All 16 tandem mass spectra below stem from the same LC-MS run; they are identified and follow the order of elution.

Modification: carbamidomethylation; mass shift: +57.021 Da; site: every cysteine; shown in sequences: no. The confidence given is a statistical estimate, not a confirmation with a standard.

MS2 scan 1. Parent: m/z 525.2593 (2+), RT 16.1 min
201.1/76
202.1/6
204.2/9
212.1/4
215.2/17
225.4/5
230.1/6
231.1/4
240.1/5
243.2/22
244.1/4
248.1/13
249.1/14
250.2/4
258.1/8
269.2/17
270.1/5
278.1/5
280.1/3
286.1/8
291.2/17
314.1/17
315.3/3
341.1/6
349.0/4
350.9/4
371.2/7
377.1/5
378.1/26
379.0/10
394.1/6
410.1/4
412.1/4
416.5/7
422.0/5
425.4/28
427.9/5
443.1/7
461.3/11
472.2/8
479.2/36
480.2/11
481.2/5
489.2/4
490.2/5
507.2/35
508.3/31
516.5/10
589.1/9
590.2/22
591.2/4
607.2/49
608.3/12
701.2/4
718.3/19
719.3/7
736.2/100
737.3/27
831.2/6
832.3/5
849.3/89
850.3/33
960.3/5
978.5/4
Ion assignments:
b2 201.1
y2 204.2
y5++ 240.1
a3 286.1
y3 291.2
b3 314.1
y4 378.1
y8++ 425.4
b4 443.1
y5 479.2
y5 iso1 480.2
precursor-H2O++ 516.5
y6-NH3 590.2
y6-NH3 iso1 591.2
y6 607.2
y6 iso1 608.3
y7-H2O 718.3
y7 736.2
y7 iso1 737.3
y8 849.3
y8 iso1 850.3
y9-H2O 960.3
y9 978.5
Candidate: AEIEQTSSGK (99%)
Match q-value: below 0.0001
Observed mass: 1048.504 Da

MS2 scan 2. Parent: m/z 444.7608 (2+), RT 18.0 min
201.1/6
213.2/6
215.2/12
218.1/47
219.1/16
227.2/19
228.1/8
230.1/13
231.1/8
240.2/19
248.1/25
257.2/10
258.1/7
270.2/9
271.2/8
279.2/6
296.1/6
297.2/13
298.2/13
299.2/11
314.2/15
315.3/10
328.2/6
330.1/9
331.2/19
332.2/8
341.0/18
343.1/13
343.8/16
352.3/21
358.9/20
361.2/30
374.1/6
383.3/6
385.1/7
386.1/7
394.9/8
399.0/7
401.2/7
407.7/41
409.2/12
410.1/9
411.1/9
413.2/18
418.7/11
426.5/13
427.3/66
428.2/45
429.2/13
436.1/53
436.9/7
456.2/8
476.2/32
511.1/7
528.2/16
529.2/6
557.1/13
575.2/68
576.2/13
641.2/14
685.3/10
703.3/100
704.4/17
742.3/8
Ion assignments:
y2 248.1
b3-H2O 296.1
b3-NH3 297.2
b3 314.2
y6++ 352.3
y3 361.2
a4 385.1
b4 413.2
precursor-H2O++ 436.1
y4 476.2
b5-NH3 511.1
b5 528.2
b5 iso1 529.2
y5 575.2
y5 iso1 576.2
y6 703.3
y6 iso1 704.4
b7 742.3
Candidate: GQKVDLTK (99%)
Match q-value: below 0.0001
Observed mass: 887.507 Da

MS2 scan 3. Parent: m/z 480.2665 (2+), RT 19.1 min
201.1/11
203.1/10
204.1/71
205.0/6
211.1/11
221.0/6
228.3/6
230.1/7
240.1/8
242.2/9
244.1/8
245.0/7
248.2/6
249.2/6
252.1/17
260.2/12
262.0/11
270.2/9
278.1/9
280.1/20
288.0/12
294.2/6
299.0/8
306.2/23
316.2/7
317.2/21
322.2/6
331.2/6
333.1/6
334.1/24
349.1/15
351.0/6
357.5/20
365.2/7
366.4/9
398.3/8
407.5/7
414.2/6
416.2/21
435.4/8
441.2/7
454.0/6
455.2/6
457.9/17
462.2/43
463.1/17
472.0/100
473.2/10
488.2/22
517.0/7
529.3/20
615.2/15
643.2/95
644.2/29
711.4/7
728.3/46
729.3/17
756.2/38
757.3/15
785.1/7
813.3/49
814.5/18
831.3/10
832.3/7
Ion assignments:
y2 204.1
b2 244.1
y3 317.2
y4-NH3 414.2
b4-H2O 454.0
b4-NH3 455.2
y5 488.2
b5 529.3
b6 643.2
b6 iso1 644.2
b7 756.2
b7 iso1 757.3
b8 813.3
b8 iso1 814.5
Candidate: RSLDGNLGK (99%)
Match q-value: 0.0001
Observed mass: 958.518 Da

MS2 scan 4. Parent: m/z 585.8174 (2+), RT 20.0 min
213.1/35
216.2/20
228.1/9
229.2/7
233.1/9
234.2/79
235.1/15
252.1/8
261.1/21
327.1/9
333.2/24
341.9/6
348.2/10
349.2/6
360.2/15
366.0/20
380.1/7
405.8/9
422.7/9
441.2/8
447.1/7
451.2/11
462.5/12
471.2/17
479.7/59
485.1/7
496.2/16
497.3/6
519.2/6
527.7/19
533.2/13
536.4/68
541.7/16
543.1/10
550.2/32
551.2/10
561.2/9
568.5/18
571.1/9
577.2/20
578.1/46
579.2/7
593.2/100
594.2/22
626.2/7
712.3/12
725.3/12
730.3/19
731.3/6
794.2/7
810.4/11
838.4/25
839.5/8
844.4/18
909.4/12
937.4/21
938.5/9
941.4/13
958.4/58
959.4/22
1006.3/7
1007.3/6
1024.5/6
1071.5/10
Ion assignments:
b2 213.1
y2 234.2
b3 327.1
y3 333.2
y7++ 422.7
b4 441.2
y8++ 479.7
y4 496.2
y4 iso1 497.3
y9++ 536.4
b5-NH3 561.2
b5 578.1
b5 iso1 579.2
y5 593.2
y5 iso1 594.2
y6-H2O 712.3
y6 730.3
y6 iso1 731.3
a7 810.4
b7 838.4
b7 iso1 839.5
y7 844.4
a8 909.4
b8 937.4
b8 iso1 938.5
y8-NH3 941.4
y8 958.4
y8 iso1 959.4
b9-H2O 1006.3
b9 1024.5
y9 1071.5
Candidate: VLNNHPYVSK (99%)
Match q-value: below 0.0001
Observed mass: 1169.620 Da

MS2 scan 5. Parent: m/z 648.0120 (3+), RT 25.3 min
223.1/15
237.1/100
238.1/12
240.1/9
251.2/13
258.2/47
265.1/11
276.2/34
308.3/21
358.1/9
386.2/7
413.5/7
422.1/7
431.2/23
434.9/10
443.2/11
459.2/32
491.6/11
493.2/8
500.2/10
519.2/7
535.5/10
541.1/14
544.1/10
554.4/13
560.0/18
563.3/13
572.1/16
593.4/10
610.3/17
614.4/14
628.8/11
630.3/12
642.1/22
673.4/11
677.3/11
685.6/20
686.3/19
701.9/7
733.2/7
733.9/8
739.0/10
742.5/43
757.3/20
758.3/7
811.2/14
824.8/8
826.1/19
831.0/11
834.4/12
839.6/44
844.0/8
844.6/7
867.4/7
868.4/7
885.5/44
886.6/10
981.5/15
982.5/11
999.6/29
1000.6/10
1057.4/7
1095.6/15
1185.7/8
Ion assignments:
a2 237.1
b2 265.1
y2 276.2
a4 431.2
b4 459.2
y8++ 500.2
y4 519.2
y10++ 593.4
y11++ 628.8
precursor-H2O+++ 642.1
b6 686.3
y13++ 742.5
b7 757.3
b7 iso1 758.3
y14++ 811.2
b15-H2O++ 824.8
b15++ 834.4
y15++ 839.6
y7-H2O 867.4
y7 885.5
y7 iso1 886.6
y8-H2O 981.5
y8-H2O iso1 982.5
y8 999.6
y8 iso1 1000.6
b10 1057.4
y10 1185.7
Candidate: TYGHLNASVNPLRKDEK (99%)
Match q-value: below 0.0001
Observed mass: 1941.014 Da

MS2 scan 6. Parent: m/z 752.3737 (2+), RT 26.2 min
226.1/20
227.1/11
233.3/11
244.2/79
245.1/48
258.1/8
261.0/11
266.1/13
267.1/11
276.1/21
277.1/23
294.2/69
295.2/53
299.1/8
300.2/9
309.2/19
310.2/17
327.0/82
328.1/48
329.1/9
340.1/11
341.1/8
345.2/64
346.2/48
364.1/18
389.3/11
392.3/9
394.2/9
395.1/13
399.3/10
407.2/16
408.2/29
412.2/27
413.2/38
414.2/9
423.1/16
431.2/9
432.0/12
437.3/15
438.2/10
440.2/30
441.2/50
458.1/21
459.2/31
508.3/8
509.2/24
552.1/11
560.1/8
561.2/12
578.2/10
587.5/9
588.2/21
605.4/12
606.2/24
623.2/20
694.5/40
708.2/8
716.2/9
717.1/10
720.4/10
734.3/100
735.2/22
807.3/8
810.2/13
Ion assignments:
b2-H2O 277.1
b3 432.0
b4 560.1
y6 694.5
y7 807.3
Candidate: YMHQHLPYSSLK (90%)
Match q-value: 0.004
Observed mass: 1502.733 Da

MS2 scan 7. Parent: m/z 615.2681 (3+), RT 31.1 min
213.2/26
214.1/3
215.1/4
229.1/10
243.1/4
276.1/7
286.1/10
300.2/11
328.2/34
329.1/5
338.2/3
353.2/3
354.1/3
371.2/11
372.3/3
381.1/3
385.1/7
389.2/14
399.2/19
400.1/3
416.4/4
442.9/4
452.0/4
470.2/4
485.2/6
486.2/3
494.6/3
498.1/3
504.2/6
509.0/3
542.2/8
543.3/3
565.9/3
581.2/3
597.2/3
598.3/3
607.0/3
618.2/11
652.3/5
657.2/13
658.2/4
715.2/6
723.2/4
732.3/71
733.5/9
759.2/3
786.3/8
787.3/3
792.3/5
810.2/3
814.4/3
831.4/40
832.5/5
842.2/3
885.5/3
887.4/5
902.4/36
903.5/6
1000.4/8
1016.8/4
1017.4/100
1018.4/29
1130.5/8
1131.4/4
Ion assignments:
y2 338.2
y3 485.2
y4 542.2
y4 iso1 543.3
b5 581.2
b6 652.3
y5 657.2
y5 iso1 658.2
b7 723.2
y6 786.3
y6 iso1 787.3
b8 810.2
y7 887.4
y8-NH3 1017.4
y8-NH3 iso1 1018.4
Candidate: AEEHNAASFTEDGFYR (99%)
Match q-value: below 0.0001
Observed mass: 1842.782 Da

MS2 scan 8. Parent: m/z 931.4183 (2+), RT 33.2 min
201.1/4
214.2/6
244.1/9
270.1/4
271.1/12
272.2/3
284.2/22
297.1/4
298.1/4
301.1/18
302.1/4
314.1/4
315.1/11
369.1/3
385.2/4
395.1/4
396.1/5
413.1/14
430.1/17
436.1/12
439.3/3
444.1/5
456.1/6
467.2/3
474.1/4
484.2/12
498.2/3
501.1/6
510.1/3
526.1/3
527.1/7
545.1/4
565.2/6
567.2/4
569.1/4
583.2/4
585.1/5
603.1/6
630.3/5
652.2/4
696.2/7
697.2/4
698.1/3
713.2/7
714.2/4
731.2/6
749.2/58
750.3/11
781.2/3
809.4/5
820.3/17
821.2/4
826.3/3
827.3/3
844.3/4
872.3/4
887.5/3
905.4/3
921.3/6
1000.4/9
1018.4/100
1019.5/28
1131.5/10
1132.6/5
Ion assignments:
b2-NH3 284.2
b2 301.1
b3-NH3 413.1
b3 430.1
y3 436.1
b4-NH3 484.2
b4 501.1
y4 565.2
b5 630.3
y5 652.2
b6-H2O 713.2
y6 749.2
y6 iso1 750.3
y7 820.3
y7 iso1 821.2
b7-H2O 826.3
b7-NH3 827.3
b7 844.3
y8 921.3
y9-H2O 1000.4
y9 1018.4
y9 iso1 1019.5
y10 1131.5
y10 iso1 1132.6
Candidate: WNEAETIPTAPSECEK (99%)
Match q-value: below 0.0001
Observed mass: 1860.822 Da

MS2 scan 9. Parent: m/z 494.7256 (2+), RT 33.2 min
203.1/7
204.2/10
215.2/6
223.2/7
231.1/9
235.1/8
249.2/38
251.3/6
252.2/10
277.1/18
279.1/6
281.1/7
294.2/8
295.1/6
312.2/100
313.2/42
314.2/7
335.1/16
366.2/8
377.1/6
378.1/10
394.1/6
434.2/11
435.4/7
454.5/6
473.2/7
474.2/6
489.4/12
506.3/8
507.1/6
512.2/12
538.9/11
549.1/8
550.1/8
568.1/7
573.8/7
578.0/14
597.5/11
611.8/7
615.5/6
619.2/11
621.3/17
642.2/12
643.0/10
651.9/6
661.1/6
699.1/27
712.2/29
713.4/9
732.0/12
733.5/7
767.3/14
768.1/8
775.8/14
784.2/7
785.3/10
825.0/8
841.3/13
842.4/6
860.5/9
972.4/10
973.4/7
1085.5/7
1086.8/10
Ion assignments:
y2 204.2
a2 249.2
b2 277.1
y3 335.1
y4 434.2
y5 549.1
y6 712.2
y6 iso1 713.4
b6-H2O 767.3
b6-H2O iso1 768.1
b6 785.3
y7 841.3
Candidate: FEYDVMGK (99%)
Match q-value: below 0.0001
Observed mass: 987.437 Da

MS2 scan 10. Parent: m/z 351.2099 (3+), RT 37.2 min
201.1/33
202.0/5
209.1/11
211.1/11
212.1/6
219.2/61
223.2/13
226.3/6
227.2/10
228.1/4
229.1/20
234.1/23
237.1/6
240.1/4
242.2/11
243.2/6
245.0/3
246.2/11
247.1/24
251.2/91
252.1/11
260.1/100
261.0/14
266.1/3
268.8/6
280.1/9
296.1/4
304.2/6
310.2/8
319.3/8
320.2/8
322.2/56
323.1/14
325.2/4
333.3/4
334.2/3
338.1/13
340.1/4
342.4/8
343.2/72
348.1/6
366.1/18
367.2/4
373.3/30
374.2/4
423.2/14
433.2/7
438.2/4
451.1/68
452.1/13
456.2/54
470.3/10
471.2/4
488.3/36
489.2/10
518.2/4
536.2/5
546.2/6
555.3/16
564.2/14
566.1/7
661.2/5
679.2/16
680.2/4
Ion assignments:
a2 223.2
y2-H2O 242.2
b2 251.2
y2 260.1
b3 322.2
y6++ 366.1
y3 373.3
y3 iso1 374.2
b4 451.1
b4 iso1 452.1
y4 488.3
y4 iso1 489.2
b5 564.2
b6 679.2
b6 iso1 680.2
Candidate: LHAELDILK (99%)
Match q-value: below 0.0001
Observed mass: 1050.608 Da

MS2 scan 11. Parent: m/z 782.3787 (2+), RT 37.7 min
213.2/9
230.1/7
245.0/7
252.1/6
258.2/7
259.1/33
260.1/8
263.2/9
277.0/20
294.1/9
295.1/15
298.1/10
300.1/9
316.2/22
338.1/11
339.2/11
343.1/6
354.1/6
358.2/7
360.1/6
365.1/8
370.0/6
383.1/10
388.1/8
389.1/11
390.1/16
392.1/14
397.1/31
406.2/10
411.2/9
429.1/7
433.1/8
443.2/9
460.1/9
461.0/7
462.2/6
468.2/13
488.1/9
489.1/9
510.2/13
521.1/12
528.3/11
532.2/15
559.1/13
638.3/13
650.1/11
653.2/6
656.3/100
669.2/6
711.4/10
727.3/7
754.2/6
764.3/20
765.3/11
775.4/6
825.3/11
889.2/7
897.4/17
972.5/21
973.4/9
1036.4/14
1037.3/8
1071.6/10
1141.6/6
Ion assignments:
b3-H2O 298.1
b3 316.2
y6++ 388.1
b4-H2O 411.2
b4 429.1
b5-H2O 510.2
b5 528.3
y4 532.2
y6 775.4
y7 889.2
y8 1036.4
y8 iso1 1037.3
Candidate: EGELVFNNEPIM[Oxidation]R (90%)
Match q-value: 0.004
Observed mass: 1562.743 Da

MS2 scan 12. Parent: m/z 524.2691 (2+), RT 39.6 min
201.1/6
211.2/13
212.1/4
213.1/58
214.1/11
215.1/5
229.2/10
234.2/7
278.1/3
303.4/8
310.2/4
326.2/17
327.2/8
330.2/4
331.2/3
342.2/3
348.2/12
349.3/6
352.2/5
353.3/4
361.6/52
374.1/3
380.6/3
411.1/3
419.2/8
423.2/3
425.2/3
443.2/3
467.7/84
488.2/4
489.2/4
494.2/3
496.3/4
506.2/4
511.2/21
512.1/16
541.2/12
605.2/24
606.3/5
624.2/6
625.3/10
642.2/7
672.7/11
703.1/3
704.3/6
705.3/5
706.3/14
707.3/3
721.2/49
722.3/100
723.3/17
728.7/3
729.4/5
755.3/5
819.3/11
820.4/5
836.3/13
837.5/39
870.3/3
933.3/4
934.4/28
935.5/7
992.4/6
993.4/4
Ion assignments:
a2 201.1
b2 229.2
b3 342.2
b4-H2O 425.2
b4 443.2
y7++ 467.7
y4 605.2
y4 iso1 606.3
y5 706.3
y5 iso1 707.3
y6 819.3
y6 iso1 820.4
y7 934.4
y7 iso1 935.5
Candidate: LDITPM[Oxidation]WR (95%)
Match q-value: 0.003
Observed mass: 1046.524 Da

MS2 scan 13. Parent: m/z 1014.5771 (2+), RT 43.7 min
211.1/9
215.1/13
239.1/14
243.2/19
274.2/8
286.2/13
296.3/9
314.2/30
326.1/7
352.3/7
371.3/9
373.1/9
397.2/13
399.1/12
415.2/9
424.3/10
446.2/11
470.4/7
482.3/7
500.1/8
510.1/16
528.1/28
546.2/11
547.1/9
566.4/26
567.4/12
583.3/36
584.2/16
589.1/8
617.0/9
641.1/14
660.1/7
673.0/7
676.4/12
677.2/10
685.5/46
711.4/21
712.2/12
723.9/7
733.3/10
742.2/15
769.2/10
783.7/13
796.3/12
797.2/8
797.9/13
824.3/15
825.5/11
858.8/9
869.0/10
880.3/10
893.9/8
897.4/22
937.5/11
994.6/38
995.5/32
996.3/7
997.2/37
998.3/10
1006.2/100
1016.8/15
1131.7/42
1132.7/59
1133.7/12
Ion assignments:
a2 215.1
b2 243.2
y2 274.2
a3 286.2
b3 314.2
y3 373.1
b5-H2O 528.1
b5 546.2
y10++ or y5-NH3 566.4
y5 583.3
y5 iso1 584.2
y11++ 617.0
y12++ 685.5
y6 711.4
y6 iso1 712.2
y13++ 742.2
b7 796.3
b7 iso1 797.2
b8 897.4
y8 937.5
y9 994.6
y10 1131.7
Candidate: ELAMTIHTHGIIQPIVVR (98%)
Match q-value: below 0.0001
Observed mass: 2027.140 Da

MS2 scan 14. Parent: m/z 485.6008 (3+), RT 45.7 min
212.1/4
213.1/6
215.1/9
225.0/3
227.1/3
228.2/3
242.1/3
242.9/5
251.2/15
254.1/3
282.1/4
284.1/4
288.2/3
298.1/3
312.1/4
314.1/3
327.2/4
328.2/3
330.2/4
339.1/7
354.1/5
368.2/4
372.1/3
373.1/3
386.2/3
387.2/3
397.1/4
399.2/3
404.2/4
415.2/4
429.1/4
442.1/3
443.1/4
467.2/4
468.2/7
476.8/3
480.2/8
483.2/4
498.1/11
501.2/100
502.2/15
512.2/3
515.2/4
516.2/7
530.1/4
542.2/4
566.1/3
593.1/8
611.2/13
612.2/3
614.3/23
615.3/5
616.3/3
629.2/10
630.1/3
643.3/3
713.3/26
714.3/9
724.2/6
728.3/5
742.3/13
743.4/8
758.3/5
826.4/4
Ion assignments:
y4++ 251.2
b3-H2O 282.1
b4-H2O 397.1
y3 404.2
b4 415.2
y4-H2O 483.2
b5-H2O 498.1
y4 501.2
y4 iso1 502.2
b5 516.2
b6-H2O 611.2
b6-H2O iso1 612.2
y5 614.3
y5 iso1 615.3
b6 629.2
b6 iso1 630.1
y6 713.3
y6 iso1 714.3
b7 742.3
b7 iso1 743.4
y7 826.4
Candidate: EAVDTLIVIPNDR (99%)
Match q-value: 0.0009
Observed mass: 1453.781 Da

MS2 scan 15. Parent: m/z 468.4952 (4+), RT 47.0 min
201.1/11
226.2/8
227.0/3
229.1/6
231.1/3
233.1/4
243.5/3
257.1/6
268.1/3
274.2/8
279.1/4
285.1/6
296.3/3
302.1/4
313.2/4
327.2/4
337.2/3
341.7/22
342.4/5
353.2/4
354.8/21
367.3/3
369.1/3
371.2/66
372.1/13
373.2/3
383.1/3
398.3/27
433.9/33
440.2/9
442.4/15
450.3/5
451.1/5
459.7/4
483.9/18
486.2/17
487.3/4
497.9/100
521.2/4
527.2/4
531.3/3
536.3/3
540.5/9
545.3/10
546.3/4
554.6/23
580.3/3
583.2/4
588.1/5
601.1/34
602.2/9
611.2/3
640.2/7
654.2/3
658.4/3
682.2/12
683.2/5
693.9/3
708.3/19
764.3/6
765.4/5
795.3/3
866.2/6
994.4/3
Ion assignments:
y2 274.2
b2 285.1
b5++ 341.7
y3-H2O 353.2
y3 371.2
y3 iso1 372.1
b6++ 398.3
b7++ 433.9
y4 486.2
y4 iso1 487.3
b8++ 497.9
b4 545.3
b4 iso1 546.3
b9++ 554.6
y5 601.1
y5 iso1 602.2
b5 682.2
b5 iso1 683.2
y6 764.3
b6 795.3
b8 994.4
Candidate: HFLFHIAQLYDDPVR (99%)
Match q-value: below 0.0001
Observed mass: 1869.952 Da

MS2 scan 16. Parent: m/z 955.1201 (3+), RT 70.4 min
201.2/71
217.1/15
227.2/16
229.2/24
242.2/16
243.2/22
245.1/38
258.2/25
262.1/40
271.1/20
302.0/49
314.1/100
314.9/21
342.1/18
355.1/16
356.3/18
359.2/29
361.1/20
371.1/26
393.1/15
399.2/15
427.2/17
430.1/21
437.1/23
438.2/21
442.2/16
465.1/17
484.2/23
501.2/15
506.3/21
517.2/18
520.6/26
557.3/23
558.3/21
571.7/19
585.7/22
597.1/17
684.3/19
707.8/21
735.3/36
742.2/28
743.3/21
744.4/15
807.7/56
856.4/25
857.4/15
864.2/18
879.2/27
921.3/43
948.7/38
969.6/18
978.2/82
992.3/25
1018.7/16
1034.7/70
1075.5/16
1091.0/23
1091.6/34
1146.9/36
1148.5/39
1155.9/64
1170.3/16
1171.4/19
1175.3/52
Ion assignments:
b2 258.2
y2 262.1
y3 393.1
a4 430.1
y4 506.3
b10++ 585.7
b13++ 742.2
b7 856.4
b7 iso1 857.4
y7 879.2
y8 992.3
Candidate: EQAEELRNSLIEAVCELDEELMDK (90%)
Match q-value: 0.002
Observed mass: 2862.338 Da

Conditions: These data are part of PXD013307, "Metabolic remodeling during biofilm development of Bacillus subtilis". The biological material was derived from Bacillus subtilis subsp. subtilis NCIB 3610 = ATCC 6051 = DSM 10. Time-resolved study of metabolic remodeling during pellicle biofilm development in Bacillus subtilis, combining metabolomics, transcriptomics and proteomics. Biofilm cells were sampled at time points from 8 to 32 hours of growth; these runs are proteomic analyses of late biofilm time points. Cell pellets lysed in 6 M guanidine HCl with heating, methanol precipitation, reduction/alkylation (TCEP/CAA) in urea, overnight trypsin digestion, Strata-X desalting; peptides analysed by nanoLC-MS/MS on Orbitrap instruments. Peptides were generated by digestion with trypsin. Ion dissociation was performed by HCD. Low-resolution MS/MS; allow 0.5 m/z on fragment masses.